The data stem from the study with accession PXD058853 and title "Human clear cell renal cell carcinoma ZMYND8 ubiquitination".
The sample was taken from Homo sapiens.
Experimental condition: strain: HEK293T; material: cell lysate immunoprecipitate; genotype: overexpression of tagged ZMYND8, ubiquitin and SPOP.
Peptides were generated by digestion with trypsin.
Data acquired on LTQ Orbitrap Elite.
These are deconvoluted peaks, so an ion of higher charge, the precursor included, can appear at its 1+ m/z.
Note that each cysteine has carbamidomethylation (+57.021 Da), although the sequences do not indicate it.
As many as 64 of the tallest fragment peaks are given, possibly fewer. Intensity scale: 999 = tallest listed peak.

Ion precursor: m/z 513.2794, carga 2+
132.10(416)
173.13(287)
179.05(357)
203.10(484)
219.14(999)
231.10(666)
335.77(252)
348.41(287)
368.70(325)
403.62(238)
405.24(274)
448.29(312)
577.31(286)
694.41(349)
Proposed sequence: TETPPPLASL
ID confidence: 85%
PTMs: none
Theoretical neutral mass: 1024.5441 Da
Intensity explained: 53%
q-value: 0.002
From protein: Protein LSM12 (LSM12, Q3MHD2)
Location: 73-82
Organism: Homo sapiens
Measured neutral mass: 1024.544 Da
Peptide ends: one end was not made by the enzyme
Order not shown by the fragments: T1-E2, P4-A8
Fragment annotation:
* 132.10 = y1+ +L
* 219.14 = y2+ +S
* 694.41 = y7+
* 231.10 = b2+ +TE
* 203.10 = a2+